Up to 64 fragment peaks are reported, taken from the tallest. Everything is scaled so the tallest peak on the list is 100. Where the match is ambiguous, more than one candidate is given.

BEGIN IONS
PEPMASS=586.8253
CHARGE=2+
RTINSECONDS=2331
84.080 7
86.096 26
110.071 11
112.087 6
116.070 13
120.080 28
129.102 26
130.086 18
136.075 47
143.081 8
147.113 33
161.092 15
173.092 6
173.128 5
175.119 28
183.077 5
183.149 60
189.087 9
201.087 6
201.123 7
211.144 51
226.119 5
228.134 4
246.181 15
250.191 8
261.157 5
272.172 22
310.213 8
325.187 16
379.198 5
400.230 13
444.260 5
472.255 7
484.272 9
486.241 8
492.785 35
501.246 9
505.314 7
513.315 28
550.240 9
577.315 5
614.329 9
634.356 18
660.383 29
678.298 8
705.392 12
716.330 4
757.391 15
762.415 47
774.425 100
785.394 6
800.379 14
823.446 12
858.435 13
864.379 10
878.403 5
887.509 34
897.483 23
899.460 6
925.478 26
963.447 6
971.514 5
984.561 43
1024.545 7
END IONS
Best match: STPLNFIQPR, near certain
PTMs: none | Chemical formula: C53H85N15O15 | Monoisotopic mass: 1171.6350 Da | Share of listed intensity explained: 53% | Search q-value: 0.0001
Annotation: 175.119 (y1); 272.172 (y2); 400.230 (y3); 513.315 (y4); 660.383 (y5); 774.425 (y6); 887.509 (y7); 444.260 (y7++); 984.561 (y8); 492.785 (y8++); 189.087 (b2); 484.272 (y8-NH3++); 161.092 (a2); 183.149 (internal PL-CO); 211.144 (internal PL); 226.119 (internal QP); 228.134 (internal LN); 325.187 (internal PLN); 472.255 (internal PLNF); 86.096 (immonium L/I); 112.087 (immonium R-NH3); 120.080 (immonium F)

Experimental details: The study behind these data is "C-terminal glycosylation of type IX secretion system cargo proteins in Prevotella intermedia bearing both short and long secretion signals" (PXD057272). Origin (species): Prevotella intermedia ATCC 25611 = DSM 20706. The sample: strain: ATCC 25611; medium: brain-heart infusion and tryptic soy broth with hemin, vitamin K and cysteine; time: 24 h growth. The digesting enzyme was trypsin. Spectra from Orbitrap Fusion Lumos.